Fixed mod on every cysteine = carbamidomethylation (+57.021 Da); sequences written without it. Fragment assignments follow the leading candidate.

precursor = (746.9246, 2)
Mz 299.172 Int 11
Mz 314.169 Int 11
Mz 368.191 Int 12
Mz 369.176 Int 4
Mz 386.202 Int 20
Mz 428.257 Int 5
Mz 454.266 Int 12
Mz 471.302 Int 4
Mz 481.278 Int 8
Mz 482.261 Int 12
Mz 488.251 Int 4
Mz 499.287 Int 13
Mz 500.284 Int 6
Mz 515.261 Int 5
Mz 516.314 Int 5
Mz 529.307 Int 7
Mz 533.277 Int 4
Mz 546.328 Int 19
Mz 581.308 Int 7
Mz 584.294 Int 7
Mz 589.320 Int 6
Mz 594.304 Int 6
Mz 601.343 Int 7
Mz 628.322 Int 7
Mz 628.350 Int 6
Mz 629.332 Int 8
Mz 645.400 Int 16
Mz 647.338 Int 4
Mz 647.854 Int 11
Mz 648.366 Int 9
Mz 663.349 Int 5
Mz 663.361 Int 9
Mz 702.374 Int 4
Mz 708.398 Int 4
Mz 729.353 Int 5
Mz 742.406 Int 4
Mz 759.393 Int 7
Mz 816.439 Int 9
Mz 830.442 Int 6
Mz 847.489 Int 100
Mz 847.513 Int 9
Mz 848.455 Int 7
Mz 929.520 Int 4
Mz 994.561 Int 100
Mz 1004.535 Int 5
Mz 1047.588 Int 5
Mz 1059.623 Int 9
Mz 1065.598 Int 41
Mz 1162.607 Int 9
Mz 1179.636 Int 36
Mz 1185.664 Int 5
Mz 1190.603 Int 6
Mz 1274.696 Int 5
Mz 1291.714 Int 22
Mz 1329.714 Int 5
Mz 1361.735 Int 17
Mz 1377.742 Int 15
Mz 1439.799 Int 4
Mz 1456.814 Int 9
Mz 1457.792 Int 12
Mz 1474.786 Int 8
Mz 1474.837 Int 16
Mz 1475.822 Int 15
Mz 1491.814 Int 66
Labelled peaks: y5 (546.328); y6 +V (645.400); y8 +TT (847.489); y9 +F (994.561); y10 +A (1065.598); y11 +N (1179.636); b4 (428.257); b5 +A (499.287); b8 +FTT (848.455); b11 +VNT (1162.607); y5-17 (529.307); y10-18 (1047.588); y11-18^2 (581.308); y12-18 (1274.696); y13-18 (1361.735); b5-18 (481.278); b5-17 (482.261); b6-18 (628.350); b6-17 (629.332); b8-18 (830.442); b9-18 (929.520); b13-17 (1329.714); int. LNA (299.172)
Top candidate: ISLNAFTTVNTLAK, 0.99
Explained intensity: 53% | Cleavages seen: 7 of 13 | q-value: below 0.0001 | Observed mass: 1491.835 Da | Order taken from the database: I1-L3, N10-T11, L12-K14

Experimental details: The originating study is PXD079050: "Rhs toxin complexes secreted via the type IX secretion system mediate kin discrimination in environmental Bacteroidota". Species: Chryseobacterium nematophagum. Conditions of this sample: material: culture supernatant (secreted proteins); time: overnight culture; extract: TCA precipitation. Protease: trypsin. Acquisition was done on timsTOF HT.